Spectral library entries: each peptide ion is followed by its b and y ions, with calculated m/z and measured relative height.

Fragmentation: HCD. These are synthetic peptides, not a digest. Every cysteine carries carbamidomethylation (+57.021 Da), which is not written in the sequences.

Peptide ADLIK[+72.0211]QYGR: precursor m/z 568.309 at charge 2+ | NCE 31
175.119	16	y1+
187.071	11	b2+
232.140	18	y2+
300.155	43	b3+
362.193	10	y5++
371.211	1	b6++
395.204	18	y3+
413.239	3	b4+
418.735	10	y6++
475.277	3	y7++
523.262	36	y4+
613.356	2	b5+
723.378	100	y5+
836.462	35	y6+
949.547	14	y7+
1064.573	3	y8+

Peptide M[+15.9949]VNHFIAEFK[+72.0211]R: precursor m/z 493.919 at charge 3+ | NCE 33
175.119	41	y1+
261.655	5	y3++
323.144	6	b5++
361.154	7	b3+
375.235	15	y2+
498.213	17	b4+
522.303	50	y3+
553.260	6	b9++
645.281	20	b5+
651.346	46	y4+
722.383	100	y5+
758.365	5	b6+
829.403	3	b7+
835.467	23	y6+
982.536	13	y7+

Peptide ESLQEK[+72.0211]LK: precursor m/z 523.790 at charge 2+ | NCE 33
147.113	100	y1+
217.082	11	b2+
260.197	31	y2+
330.166	35	b3+
458.225	12	b4+
587.267	9	b5+
589.356	5	y4+
717.414	9	y5+
787.383	16	b6+
900.467	5	b7+

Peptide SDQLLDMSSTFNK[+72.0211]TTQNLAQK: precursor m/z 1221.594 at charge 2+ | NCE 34
147.113	14	y1+
203.066	18	b2+
275.171	12	y2+
331.125	100	b3+
346.208	24	y3+
444.209	50	b4+
459.293	14	y4+
557.293	14	b5+
573.336	32	y5+
701.394	13	y6+
802.442	30	y7+
903.489	25	y8+
1103.605	15	y9+
1217.648	23	y10+
1364.717	19	y11+
1465.765	13	y12+
1552.797	11	y13+
1639.829	12	y14+
1885.896	9	y16+

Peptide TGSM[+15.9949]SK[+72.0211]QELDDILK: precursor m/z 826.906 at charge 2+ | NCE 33
147.113	71	y1+
159.076	25	b2+
246.108	39	b3+
260.197	73	y2+
373.281	28	y3+
393.144	24	b4+
469.200	6	b8++
480.176	5	b5+
488.308	49	y4+
587.322	3	y9++
603.335	46	y5+
680.292	8	b6+
697.311	10	b12++
704.355	9	y11++
716.419	43	y6+
808.351	8	b7+
845.461	79	y7+
937.393	9	b8+
973.520	88	y8+
1050.477	3	b9+
1173.636	54	y9+
1260.668	100	y10+
1280.531	16	b11+
1407.704	5	y11+

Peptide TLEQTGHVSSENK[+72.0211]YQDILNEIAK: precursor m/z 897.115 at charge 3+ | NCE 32
147.113	58	y1+
215.139	71	b2+
218.150	65	y2+
331.234	34	y3+
344.182	28	b3+
460.277	25	y4+
477.238	5	b9++
573.288	6	b5+
574.320	51	y5+
585.275	27	b11++
603.822	2	y10++
642.297	8	b12++
687.404	73	y6+
703.880	5	y11++
742.355	67	b13++
767.368	22	b7+
800.488	48	y7+
823.886	2	b14++
866.437	25	b8+
915.515	100	y8+
945.429	14	b16++
953.469	14	b9+
1030.518	1	y17++
1040.501	3	b10+
1043.573	82	y9+
1058.513	1	b18++
1109.553	5	y19++
1115.535	1	b19++
1169.543	18	b11+
1173.582	6	y20++
1206.636	73	y10+
1236.598	1	b21++
1238.104	11	y21++
1283.586	29	b12+
1294.646	3	y22++
1406.753	6	y11+
1483.702	19	b13+
1520.796	2	y12+
1646.766	4	b14+
1649.838	2	y13+
1736.870	1	y14+
1774.824	1	b15+
1889.851	1	b16+

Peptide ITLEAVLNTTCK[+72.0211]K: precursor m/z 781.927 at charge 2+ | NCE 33
147.113	51	y1+
215.139	100	b2+
328.223	9	b3+
347.229	51	y2+
457.266	11	b4+
528.303	18	b5+
627.371	23	b6+
1106.587	10	y9+
1235.630	11	y10+

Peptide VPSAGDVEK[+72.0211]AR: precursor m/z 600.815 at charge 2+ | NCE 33
175.119	100	y1+
197.128	50	b2+
246.156	27	y2+
284.160	8	b3+
355.198	24	b4+
412.219	13	b5+
575.315	20	y4+
674.383	15	y5+
846.432	14	y7+
917.469	7	y8+
1004.501	10	y9+

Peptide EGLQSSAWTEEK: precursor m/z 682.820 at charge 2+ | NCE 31
147.113	48	y1+
187.071	34	b2+
276.155	14	y2+
300.155	100	b3+
405.198	17	y3+
506.246	41	y4+
515.246	8	b5+
533.246	6	y9++
692.325	18	y5+
763.362	26	y6+
850.394	18	y7+
937.426	28	y8+
1065.485	21	y9+

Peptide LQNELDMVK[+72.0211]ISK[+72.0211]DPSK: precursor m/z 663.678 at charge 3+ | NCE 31
147.113	67	y1+
234.145	10	y2+
242.150	30	b2+
323.674	1	y5++
331.198	88	y3+
356.193	6	b3+
367.190	2	y6++
446.225	38	y4+
485.235	7	b4+
572.289	3	b9++
646.341	54	y5+
672.347	27	b11++
713.346	30	b6+
733.373	100	y6+
772.405	14	b12++
844.387	13	b7+
846.457	90	y7+
938.472	1	y15++
943.455	27	b8+
1046.573	56	y8+
1143.571	11	b9+

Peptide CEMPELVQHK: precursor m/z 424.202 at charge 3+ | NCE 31
147.113	100	y1+
256.153	5	y4++
284.172	23	y2+
290.081	10	b2+
312.695	3	y5++
377.216	1	y6++
412.230	4	y3+
421.121	10	b3+
425.743	13	y7++
491.263	2	y8++
511.299	12	y4+
518.174	3	b4+
624.383	9	y5+
647.216	3	b5+
753.425	2	y6+
760.300	2	b6+
850.478	3	y7+

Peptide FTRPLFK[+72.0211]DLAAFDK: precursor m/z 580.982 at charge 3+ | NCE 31
147.113	77	y1+
203.116	4	b3++
249.123	55	b2+
262.140	72	y2+
308.184	8	b5++
390.200	7	y7++
405.224	48	b3+
409.208	77	y3+
480.245	54	y4+
481.777	22	b7++
490.258	12	y8++
502.277	1	b4+
539.290	12	b8++
551.282	100	y5+
563.793	9	y9++
595.832	7	b9++
615.361	68	b5+
620.335	12	y10++
631.351	2	b10++
664.366	69	y6+
668.861	2	y11++
746.912	13	y12++
762.430	60	b6+
797.435	31	y13++
962.546	4	b7+
979.509	18	y8+
1077.573	36	b8+
1126.578	7	y9+
1190.657	6	b9+
1261.694	1	b10+